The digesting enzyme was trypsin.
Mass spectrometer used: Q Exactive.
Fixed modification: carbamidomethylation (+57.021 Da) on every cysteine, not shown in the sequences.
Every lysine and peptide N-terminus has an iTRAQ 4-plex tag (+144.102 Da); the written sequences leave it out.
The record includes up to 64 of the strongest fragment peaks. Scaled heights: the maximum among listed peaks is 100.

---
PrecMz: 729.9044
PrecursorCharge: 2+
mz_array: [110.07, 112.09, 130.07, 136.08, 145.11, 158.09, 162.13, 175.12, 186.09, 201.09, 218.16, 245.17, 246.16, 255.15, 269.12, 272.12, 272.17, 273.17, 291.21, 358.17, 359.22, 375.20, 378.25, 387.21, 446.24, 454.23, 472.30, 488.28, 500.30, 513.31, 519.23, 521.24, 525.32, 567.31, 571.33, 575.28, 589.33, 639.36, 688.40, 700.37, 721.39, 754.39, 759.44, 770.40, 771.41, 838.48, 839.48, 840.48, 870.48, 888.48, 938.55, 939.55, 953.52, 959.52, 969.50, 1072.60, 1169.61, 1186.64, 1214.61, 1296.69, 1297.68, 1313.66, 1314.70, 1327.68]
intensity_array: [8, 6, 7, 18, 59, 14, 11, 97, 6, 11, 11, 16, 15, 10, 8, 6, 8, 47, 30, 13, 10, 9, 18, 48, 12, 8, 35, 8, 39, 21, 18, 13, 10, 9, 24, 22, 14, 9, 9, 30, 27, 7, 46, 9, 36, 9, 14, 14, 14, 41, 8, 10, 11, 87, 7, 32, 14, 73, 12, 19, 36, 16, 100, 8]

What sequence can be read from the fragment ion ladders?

The precursor appears at m/z 729.9044 with charge 2+; its neutral mass is 1457.794 Da.

Reading from the C-terminal end, the y series starts at water plus a proton (19.018):
y1 175.12: +156.10 = R
y3 375.20: +200.08 = a gap, perhaps A + E
y4 488.28: +113.08 = L/I
y5 589.33: +101.05 = T
y6 688.40: +99.07 = V
y7 759.44: +71.04 = A
y8 888.48: +129.04 = E
y9 959.52: +71.04 = A
y10 1072.60: +113.08 = L/I
y11 1186.64: +114.04 = N
Mass difference, last y ion to MH+: 272.16 = Q with the terminal +144.10

The b series goes from the N-terminus, and its starting value is a proton (1.007):
b1 273.17: +272.16 = Q with the terminal +144.10
b2 387.21: +114.04 = N
b3 500.30: +113.09 = L/I
b4 571.33: +71.03 = A
b5 700.37: +129.04 = E
b6 771.41: +71.04 = A
b7 870.48: +99.07 = V

So far the sequence reads QNLAEAVTL[200.08]R, with masses in place of the unread parts. Each L may be isoleucine.

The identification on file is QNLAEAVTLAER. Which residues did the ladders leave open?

Gap 200.08 -> AE (200.080)
The whole peptide comes to 1457.796 Da, against 1457.794 measured.

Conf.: secure, 99%
Identified fragments:
  175.12 y1
  375.20 y3
  488.28 y4
  589.33 y5
  688.40 y6
  759.44 y7
  888.48 y8
  959.52 y9
  1072.60 y10
  1186.64 y11
  273.17 b1
  387.21 b2
  500.30 b3
  571.33 b4
  700.37 b5
  771.41 b6
  870.48 b7
  158.09 y1-17
  358.17 y3-17
  1169.61 y11-17
  754.39 b6-17
  953.52 b8-18
  245.17 a1
  359.22 a2
  472.30 a3
  721.39 parent-17(2+)
  201.09 internal AE
  272.12 internal AEA
  112.09 imm R-17
  145.11 cleaved tag